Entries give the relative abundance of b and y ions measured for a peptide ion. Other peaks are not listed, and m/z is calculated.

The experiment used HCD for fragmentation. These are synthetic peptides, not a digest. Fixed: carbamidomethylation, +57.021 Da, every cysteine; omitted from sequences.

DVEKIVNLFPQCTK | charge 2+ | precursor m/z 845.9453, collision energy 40
-----
1) (147.113 8%) [y1]
2) (215.103 27%) [b2]
3) (248.160 10%) [y2]
4) (344.145 12%) [b3]
5) (408.191 52%) [y3]
6) (472.240 6%) [b4]
7) (536.250 8%) [y4]
8) (585.324 20%) [b5]
9) (633.302 100%) [y5]
10) (684.393 5%) [b6]
11) (780.371 18%) [y6]
12) (798.436 2%) [b7]
13) (893.455 4%) [y7]
14) (911.520 2%) [b8]
15) (1007.498 5%) [y8]
16) (1106.566 4%) [y9]
17) (1219.650 2%) [y10]
-----

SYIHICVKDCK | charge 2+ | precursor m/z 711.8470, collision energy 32
-----
1) (147.113 14%) [y1]
2) (251.103 51%) [b2]
3) (307.143 100%) [y2]
4) (364.187 4%) [b3]
5) (422.170 31%) [y3]
6) (501.246 65%) [b4]
7) (530.257 100%) [y8++]
8) (550.265 27%) [y4]
9) (558.779 3%) [b9++]
10) (586.799 34%) [y9++]
11) (614.330 34%) [b5]
12) (638.794 9%) [b10++]
13) (649.334 18%) [y5]
14) (668.331 7%) [y10++]
15) (774.360 15%) [b6]
16) (809.364 74%) [y6]
17) (873.429 16%) [b7]
18) (922.448 71%) [y7]
19) (1001.524 8%) [b8]
20) (1059.507 60%) [y8]
21) (1116.551 31%) [b9]
22) (1172.591 11%) [y9]
-----

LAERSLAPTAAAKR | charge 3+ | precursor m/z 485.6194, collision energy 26
-----
1) (175.119 6%) [y1]
2) (185.128 5%) [b2]
3) (223.148 5%) [y4++]
4) (258.666 8%) [y5++]
5) (303.214 3%) [y2]
6) (309.190 1%) [y6++]
7) (335.698 6%) [b6++]
8) (357.716 100%) [y7++]
9) (371.216 8%) [b7++]
10) (374.251 11%) [y3]
11) (393.235 8%) [y8++]
12) (419.743 8%) [b8++]
13) (445.288 24%) [y4]
14) (470.272 9%) [b4]
15) (505.785 4%) [b10++]
16) (516.325 27%) [y5]
17) (541.304 2%) [b11++]
18) (557.304 4%) [b5]
19) (571.344 1%) [y11++]
20) (617.373 17%) [y6]
21) (635.865 9%) [y12++]
22) (670.388 10%) [b6]
23) (671.383 13%) [y13++]
24) (714.426 19%) [y7]
25) (741.425 50%) [b7]
26) (785.463 1%) [y8]
27) (939.526 2%) [b9]
28) (1010.563 1%) [b10]
-----

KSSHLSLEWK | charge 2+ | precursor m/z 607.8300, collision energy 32
-----
1) (147.113 61%) [y1]
2) (216.134 7%) [b2]
3) (277.158 5%) [b5++]
4) (303.166 4%) [b3]
5) (320.674 1%) [b6++]
6) (333.192 100%) [y2]
7) (377.216 1%) [b7++]
8) (440.225 14%) [b4]
9) (441.738 9%) [b8++]
10) (456.751 15%) [y7++]
11) (462.235 8%) [y3]
12) (500.267 18%) [y8++]
13) (534.777 12%) [b9++]
14) (543.783 20%) [y9++]
15) (553.309 19%) [b5]
16) (575.319 13%) [y4]
17) (640.341 9%) [b6]
18) (662.351 39%) [y5]
19) (753.425 14%) [b7]
20) (775.435 31%) [y6]
21) (882.468 68%) [b8]
22) (912.494 18%) [y7]
23) (999.526 21%) [y8]
24) (1068.547 25%) [b9]
25) (1086.558 37%) [y9]
-----

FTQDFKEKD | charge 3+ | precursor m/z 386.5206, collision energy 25
-----
1) (134.045 6%) [y1]
2) (249.123 10%) [b2]
3) (262.140 9%) [y2]
4) (333.676 59%) [y5++]
5) (391.182 14%) [y3]
6) (455.219 28%) [y7++]
7) (492.209 8%) [b4]
8) (505.743 100%) [y8++]
9) (519.277 12%) [y4]
10) (666.346 10%) [y5]
11) (781.373 38%) [y6]
-----

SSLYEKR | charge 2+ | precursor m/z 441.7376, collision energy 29
-----
1) (175.071 20%) [b2]
2) (175.119 15%) [y1]
3) (288.155 5%) [b3]
4) (298.164 13%) [y4++]
5) (303.214 28%) [y2]
6) (354.706 40%) [y5++]
7) (398.222 27%) [y6++]
8) (432.257 28%) [y3]
9) (595.320 100%) [y4]
10) (708.404 46%) [y5]
11) (795.436 8%) [y6]
-----